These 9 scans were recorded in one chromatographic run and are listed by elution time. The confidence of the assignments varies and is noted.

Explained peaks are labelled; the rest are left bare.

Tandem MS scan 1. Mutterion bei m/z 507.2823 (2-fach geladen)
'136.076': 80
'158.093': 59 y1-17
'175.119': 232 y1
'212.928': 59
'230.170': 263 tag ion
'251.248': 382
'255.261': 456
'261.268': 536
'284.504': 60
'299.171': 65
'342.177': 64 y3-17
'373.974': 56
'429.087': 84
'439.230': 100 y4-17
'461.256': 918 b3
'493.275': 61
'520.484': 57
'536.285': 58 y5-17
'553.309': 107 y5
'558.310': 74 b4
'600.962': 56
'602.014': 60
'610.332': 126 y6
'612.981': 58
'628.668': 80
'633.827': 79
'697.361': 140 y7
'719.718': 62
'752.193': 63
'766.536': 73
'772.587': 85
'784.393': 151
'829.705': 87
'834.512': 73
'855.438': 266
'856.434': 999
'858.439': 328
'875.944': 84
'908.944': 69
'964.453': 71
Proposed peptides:
1) [TMT6plex]-SSGPPPSR	0.90
PTMs: a TMT 6/10/11-plex tag on the N-terminus
Precursor mass error: -0.4 ppm
Precursor neutral mass: 1012.550 Da
Residues the ladder does not order: P5-S7

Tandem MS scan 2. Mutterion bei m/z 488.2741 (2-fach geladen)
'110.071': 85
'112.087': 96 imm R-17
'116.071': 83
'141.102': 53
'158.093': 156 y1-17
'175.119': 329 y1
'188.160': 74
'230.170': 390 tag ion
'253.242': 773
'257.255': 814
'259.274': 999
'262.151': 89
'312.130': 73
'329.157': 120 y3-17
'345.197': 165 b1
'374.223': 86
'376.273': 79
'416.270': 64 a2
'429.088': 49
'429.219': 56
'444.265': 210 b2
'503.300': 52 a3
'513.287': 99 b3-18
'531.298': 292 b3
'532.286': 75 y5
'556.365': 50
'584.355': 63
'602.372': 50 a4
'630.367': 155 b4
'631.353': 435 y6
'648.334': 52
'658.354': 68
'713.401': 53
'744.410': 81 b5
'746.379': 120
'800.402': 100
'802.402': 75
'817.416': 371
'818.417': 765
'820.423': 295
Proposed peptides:
1) [TMT6plex]-DVSVNGR	0.95
PTMs: a TMT 6/10/11-plex tag on the N-terminus
Precursor mass error: -1.2 ppm
Precursor neutral mass: 974.534 Da
Residues the ladder does not order: none

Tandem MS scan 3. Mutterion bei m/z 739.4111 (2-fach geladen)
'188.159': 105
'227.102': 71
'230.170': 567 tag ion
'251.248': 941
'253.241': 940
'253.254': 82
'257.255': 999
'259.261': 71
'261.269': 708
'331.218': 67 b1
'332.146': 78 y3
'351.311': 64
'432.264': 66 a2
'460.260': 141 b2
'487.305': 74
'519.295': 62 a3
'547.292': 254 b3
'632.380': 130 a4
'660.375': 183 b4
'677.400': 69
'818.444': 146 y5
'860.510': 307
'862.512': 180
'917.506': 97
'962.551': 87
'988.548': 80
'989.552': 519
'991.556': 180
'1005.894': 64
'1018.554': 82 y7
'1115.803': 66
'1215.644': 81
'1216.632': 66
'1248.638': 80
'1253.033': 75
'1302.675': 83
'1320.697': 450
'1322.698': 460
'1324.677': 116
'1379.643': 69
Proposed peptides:
1) [TMT6plex]-TESIK[TMT6plex]EPES	0.55
2) something else	0.45
Precursor neutral mass: 1476.808 Da

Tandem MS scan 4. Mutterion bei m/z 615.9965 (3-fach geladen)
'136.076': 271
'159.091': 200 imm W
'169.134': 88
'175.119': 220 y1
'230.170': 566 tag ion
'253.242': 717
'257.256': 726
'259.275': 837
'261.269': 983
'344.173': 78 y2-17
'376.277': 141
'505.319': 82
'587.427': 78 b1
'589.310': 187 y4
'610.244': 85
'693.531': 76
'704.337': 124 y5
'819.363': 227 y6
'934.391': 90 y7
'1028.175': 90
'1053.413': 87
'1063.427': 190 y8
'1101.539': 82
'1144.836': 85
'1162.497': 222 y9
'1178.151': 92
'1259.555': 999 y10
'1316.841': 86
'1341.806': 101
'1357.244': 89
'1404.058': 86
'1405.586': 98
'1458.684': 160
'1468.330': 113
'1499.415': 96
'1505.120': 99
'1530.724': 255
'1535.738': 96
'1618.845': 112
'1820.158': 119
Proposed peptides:
1) [TMT6plex]-K[TMT6plex]PVEDDDEVWR	0.99
PTMs: a TMT 6/10/11-plex tag on the N-terminus and a TMT 6/10/11-plex tag on K1
Precursor mass error: +0.1 ppm
Precursor neutral mass: 1844.968 Da
Residues the ladder does not order: E8-W10

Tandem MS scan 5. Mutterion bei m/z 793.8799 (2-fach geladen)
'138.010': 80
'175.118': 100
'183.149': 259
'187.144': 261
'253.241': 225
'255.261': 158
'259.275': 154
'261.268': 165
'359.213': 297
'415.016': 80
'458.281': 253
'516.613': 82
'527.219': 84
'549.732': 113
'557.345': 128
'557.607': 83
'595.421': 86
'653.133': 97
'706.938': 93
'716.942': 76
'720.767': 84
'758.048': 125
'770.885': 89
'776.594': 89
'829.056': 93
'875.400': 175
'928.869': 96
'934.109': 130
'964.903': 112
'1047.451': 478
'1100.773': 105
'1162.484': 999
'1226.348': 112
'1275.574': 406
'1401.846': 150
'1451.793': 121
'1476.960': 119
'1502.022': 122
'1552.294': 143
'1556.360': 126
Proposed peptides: unknown
Precursor neutral mass: 1585.745 Da

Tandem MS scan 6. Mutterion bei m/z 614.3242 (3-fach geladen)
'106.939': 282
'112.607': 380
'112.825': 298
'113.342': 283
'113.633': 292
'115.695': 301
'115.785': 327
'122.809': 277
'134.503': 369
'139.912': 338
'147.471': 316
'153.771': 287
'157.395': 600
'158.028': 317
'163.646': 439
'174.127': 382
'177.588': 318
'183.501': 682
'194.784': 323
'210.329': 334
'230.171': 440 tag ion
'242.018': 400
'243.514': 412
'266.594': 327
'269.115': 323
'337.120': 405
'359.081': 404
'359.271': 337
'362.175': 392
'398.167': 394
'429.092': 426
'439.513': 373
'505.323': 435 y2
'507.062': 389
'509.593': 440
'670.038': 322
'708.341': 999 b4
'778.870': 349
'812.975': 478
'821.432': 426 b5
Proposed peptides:
1) [TMT6plex]-SFEDIDESALEK[TMT6plex]	0.50
2) something else	0.50
Precursor neutral mass: 1839.951 Da

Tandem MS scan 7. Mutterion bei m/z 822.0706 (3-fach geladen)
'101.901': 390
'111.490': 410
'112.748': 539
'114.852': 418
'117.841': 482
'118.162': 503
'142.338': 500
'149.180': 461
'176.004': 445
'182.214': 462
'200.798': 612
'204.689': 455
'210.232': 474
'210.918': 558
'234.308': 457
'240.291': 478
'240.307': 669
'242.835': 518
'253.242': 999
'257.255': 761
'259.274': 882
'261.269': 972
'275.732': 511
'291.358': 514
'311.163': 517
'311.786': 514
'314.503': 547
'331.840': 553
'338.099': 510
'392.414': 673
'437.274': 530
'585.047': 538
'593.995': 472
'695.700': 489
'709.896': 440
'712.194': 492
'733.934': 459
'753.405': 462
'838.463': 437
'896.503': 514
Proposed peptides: no peptide assigned
Precursor neutral mass: 2463.190 Da

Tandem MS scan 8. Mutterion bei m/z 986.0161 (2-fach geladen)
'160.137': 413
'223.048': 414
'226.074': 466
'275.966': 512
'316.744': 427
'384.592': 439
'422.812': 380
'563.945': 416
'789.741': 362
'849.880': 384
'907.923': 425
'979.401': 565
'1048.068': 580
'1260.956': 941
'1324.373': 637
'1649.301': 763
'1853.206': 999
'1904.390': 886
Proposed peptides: no reliable match
Precursor neutral mass: 1970.018 Da

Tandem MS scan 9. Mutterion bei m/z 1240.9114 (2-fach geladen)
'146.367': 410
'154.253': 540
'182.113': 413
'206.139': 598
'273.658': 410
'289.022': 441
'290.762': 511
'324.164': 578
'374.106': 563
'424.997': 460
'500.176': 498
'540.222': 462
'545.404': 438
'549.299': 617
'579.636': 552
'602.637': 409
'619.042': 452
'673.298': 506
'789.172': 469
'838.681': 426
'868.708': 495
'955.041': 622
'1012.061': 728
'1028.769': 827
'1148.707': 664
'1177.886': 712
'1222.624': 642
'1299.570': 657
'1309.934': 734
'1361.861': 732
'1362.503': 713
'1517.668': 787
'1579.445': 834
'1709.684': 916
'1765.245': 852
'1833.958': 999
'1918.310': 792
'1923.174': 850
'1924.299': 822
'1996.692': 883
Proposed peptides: unassigned
Precursor neutral mass: 2479.808 Da

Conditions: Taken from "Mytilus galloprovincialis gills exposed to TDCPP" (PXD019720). Sampled organism(s): Mytilus galloprovincialis. Protease used: trypsin. Spectrometer: LTQ Orbitrap Elite.